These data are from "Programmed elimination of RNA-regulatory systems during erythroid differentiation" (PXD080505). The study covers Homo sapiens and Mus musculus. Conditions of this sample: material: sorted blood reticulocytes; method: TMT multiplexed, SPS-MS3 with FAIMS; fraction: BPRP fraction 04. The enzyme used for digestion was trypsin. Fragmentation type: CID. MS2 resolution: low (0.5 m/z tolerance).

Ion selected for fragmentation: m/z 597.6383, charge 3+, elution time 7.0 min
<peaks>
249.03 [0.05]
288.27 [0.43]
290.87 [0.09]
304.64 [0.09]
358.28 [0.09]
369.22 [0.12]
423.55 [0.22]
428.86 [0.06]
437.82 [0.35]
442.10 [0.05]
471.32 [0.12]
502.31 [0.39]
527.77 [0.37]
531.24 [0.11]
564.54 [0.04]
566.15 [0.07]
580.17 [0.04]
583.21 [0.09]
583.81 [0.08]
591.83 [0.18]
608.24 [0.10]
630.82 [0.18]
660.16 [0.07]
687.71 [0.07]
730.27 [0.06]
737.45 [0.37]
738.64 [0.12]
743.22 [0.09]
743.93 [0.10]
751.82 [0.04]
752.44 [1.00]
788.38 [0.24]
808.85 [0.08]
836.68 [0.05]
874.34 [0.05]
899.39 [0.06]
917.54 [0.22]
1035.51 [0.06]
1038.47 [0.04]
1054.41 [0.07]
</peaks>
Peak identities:
288.27 → y2
531.24 → y4
788.38 → y6
917.54 → y7
1054.41 → y8
527.77 → y8^2+
358.28 → b1
471.32 → b2
304.64 → b3^2+
737.45 → b4
369.22 → b4^2+
437.82 → b5^2+
502.31 → b6^2+
630.82 → b8^2+
687.71 → b9^2+
752.44 → b10^2+
808.85 → b11^2+
899.39 → y7-18
583.21 → y9-18^2+
591.83 → precursor-18^3+
738.64 → b4 iso1
Top hit: [+229.1629]-QIHEHEQENELR [confident]
Chemical formula: C72[13C]4H120N23[15N]O26 | Theoretical neutral mass: 1789.8910 Da | Error: +1.1 ppm | Matched intensity: 78%